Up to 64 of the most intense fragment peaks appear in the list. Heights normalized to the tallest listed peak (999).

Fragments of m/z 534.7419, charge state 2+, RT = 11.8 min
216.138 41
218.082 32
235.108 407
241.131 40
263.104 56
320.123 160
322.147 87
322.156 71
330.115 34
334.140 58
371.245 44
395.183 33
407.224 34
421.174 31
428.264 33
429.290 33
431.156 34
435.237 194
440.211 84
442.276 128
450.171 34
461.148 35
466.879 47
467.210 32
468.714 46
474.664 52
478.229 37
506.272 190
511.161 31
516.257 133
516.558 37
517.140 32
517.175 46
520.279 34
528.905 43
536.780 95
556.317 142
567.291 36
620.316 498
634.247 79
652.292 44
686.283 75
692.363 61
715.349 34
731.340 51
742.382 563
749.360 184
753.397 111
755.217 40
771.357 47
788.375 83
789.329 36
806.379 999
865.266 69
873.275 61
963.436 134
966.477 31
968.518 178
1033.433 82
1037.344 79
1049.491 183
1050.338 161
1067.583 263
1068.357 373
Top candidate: DFGENAIM(ox)R
Match probability: 99%
Error: -1.3 ppm
Explained intensity: 55%
Backbone bonds with an ion: 6 of 8
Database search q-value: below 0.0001
Organism: Akkermansia muciniphila
Neutral mass: 1067.469 Da
Residues whose order the peaks leave open: D1-F2, M8-R9
Matched peaks: y2 at 322.156 | y3 at 435.237 | y4 at 506.272 | y5 at 620.316 | y6 at 749.360 | y7 at 806.379 | b2 at 263.104 | b3 at 320.123 | b6 at 634.247 | y4-CH4SO at 442.276 | y5-CH4SO at 556.317 | y6-H2O at 731.340 | y7-CH4SO at 742.382 | y7-H2O at 788.375 | y7-NH3^2 at 395.183 | y8-NH3^2 at 468.714 | b4-H2O at 431.156 | a2 at 235.108 | int(FGE) at 334.140

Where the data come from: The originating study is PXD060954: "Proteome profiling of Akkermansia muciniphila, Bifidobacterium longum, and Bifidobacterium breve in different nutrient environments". Source organism: Akkermansia muciniphila ATCC BAA-835. Recorded for this sample: strain: ATCC BAA-835; treatment: monoculture; medium: BHI base medium; material: cell pellet; time: 24 h. The proteins underwent trypsin digestion. The data come from timsTOF Pro.